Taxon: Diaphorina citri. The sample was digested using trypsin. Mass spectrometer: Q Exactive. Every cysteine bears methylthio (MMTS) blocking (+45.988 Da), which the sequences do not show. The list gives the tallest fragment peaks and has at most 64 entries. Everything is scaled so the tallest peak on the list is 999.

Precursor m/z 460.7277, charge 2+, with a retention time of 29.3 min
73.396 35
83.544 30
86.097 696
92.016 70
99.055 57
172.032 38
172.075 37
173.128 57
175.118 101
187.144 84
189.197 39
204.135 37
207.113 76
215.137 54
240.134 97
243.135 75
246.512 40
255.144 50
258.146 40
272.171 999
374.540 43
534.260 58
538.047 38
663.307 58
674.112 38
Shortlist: {"GSLEFDPR": "99%"}
Calculated mass: 919.4399 Da
Precursor mass error: +1.0 ppm
Intensity explained: 76%
From protein: Aconitate hydratase, mitochondrial (LOC103510188, A0A3Q0IZI1)
Precursor neutral mass: 919.441 Da
Order not fixed by the main ion series: G1-L3, E4-F5
Peak labels:
ion	m/z
imm(L/I)	86.10
y1	175.12
internal LE-CO	215.14
b3-H2O	240.13
internal LE	243.14
y2-NH3	255.14
b3	258.15
y2	272.17
b5	534.26
y5	663.31